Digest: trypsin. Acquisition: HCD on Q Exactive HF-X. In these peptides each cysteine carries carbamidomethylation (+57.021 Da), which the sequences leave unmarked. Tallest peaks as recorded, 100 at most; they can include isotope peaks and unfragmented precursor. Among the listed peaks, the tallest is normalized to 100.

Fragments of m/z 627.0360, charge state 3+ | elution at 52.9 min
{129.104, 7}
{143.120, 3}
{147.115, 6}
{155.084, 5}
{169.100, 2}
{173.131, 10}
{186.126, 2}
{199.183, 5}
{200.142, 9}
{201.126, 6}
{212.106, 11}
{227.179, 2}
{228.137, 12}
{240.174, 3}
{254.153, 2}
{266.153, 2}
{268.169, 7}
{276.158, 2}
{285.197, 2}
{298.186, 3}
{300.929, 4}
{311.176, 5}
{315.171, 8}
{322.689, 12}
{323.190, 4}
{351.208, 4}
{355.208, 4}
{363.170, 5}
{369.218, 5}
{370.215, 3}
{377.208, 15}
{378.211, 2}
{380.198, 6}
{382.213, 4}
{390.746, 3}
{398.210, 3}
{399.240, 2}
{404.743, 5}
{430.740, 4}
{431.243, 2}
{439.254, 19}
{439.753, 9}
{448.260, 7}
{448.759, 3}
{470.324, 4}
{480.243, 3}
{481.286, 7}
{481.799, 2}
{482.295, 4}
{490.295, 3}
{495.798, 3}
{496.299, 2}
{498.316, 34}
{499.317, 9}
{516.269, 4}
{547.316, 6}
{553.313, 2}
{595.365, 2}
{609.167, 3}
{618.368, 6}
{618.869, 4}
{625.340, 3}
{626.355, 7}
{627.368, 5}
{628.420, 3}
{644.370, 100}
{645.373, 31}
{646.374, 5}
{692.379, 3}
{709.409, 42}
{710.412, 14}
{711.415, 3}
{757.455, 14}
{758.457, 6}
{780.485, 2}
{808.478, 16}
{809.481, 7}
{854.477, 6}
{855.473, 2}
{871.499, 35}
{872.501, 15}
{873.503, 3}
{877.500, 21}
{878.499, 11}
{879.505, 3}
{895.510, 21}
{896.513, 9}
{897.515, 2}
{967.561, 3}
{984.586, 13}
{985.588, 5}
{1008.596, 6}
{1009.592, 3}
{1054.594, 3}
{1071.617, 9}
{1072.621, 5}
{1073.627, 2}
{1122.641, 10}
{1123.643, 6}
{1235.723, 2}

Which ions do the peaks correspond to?
y1 at 147.115, y2 at 276.158, y3 at 377.208, y4 at 490.295, y5 at 547.316, y6 at 644.370, y6++ at 322.689, y7 at 757.455, y8 at 871.499, y9 at 984.586, y10 at 1071.617, b2 at 186.126, b3 at 285.197, b4 at 399.240, b6 at 595.365, b6++ at 298.186, b7 at 709.409, b7++ at 355.208, b8 at 808.478, b8++ at 404.743, b9 at 895.510, b9++ at 448.260, b10 at 1008.596, b11 at 1122.641, b12 at 1235.723, b12++ at 618.368, y1-H2O at 129.104, y8-NH3 at 854.477, y9-NH3 at 967.561, y10-NH3 at 1054.594, b2-NH3 at 169.100, b3-NH3 at 268.169, b4-NH3 at 382.213, b5-NH3 at 481.286, b7-NH3 at 692.379, b9-H2O at 877.500, b9-H2O++ at 439.254, b10-H2O++ at 495.798, b11-NH3++ at 553.313, a8 at 780.485, internal PG at 155.084, internal SI-CO at 173.131, internal IN-CO at 200.142, internal SI at 201.126, internal PN at 212.106, internal IN at 228.137, internal NVP at 311.176, internal SIN at 315.171, internal PGIT at 369.218, internal GVNV at 370.215, internal PNVS at 398.210, internal PNVSIN at 625.340, y6++ isotope at 323.190, y3 isotope at 378.211, b9-H2O++ isotope at 439.753, b9++ isotope at 448.759, b10-H2O++ isotope at 496.299, b12++ isotope at 618.869, y6 isotope at 645.373, y6 2nd isotope at 646.374, b7 isotope at 710.412, b7 2nd isotope at 711.415, y7 isotope at 758.457, b8 isotope at 809.481, y8-NH3 isotope at 855.473, y8 isotope at 872.501, y8 2nd isotope at 873.503, b9-H2O isotope at 878.499, b9-H2O 2nd isotope at 879.505, b9 isotope at 896.513, b9 2nd isotope at 897.515, y9 isotope at 985.588, b10 isotope at 1009.592, y10 isotope at 1072.621, y10 2nd isotope at 1073.627, b11 isotope at 1123.643

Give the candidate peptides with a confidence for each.
KGVNVPNVSINLPGITEK, 0.99